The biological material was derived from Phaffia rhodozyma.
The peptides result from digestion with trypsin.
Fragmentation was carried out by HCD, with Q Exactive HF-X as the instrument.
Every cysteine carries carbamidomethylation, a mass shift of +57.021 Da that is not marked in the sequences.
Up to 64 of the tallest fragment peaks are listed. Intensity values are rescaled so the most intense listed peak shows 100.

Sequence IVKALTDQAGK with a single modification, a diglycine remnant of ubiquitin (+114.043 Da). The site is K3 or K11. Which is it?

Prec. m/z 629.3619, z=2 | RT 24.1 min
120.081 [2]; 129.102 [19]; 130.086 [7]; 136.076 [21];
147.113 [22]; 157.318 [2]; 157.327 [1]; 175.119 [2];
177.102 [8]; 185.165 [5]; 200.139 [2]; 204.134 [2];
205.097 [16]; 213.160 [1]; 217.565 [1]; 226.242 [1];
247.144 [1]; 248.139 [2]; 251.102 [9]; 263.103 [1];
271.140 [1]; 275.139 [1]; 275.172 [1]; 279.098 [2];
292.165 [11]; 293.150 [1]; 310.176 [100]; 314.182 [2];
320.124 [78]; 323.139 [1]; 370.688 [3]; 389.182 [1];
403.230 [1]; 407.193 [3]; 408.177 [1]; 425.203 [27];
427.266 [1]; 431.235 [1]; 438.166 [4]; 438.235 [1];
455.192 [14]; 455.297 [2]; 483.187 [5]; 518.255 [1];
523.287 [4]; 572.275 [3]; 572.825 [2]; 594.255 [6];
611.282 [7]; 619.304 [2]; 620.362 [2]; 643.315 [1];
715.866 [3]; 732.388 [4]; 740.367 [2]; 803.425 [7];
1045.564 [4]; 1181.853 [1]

The residue carrying it is K3: IVK[GG]ALTDQAGK. Placement on K3 fits y1 at 147.113, y7 at 732.388 and y8 at 803.425; placement on K11 does not.

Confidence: confident, 99%
Marked peaks: y1-H2O = 129.10 | y1-NH3 = 130.09 | y1 = 147.11 | a2 = 185.17 | y2 = 204.13 | b2 = 213.16 | y3 = 275.17 | y4 = 403.23 | b3 = 455.30 | y5 = 518.26 | y9++ = 523.29 | y10++ = 572.83 | y6 = 619.30 | prec-H2O++ = 620.36 | y7 = 732.39 | y8 = 803.43 | y9 = 1045.56